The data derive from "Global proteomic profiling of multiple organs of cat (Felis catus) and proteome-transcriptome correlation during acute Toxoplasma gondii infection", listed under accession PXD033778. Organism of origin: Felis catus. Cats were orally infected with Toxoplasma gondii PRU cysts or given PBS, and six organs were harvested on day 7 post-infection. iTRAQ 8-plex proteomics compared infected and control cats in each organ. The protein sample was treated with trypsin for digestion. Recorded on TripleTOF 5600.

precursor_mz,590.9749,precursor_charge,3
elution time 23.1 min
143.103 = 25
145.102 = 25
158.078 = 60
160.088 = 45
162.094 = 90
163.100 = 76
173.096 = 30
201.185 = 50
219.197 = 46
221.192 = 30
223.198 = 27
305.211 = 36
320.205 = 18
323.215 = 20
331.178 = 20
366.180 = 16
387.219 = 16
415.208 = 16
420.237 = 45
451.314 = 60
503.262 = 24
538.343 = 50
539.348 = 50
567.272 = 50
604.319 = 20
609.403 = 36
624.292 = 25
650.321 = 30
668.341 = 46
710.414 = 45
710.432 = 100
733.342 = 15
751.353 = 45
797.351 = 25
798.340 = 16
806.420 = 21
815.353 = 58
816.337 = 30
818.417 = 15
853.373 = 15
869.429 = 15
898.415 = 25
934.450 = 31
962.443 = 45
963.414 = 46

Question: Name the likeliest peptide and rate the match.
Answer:
1. (itraq8)-DM(ox)TM(ox)FVTASK(itraq8) (confidence 0.99)

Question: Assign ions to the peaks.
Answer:
mz,ion
305.211,intact tag
420.237,b1
451.314,y1
538.343,y2
567.272,b2
604.319,b3-CH4SO
710.432,y4
751.353,b4-CH4SO
797.351,b4-H2O
815.353,b4

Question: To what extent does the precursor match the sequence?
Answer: Expected m/z 590.9790; deviation -7.0 ppm.

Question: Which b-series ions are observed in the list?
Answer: b1, b2 and b4.

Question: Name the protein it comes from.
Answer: Eukaryotic translation initiation factor 3 subunit I (EIF3I, A0ABI8ALP4), residues 239 to 248.

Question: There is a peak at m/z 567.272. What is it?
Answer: Peak m/z 567.272 -> b2: the first 2 residues (DM), charge 1+.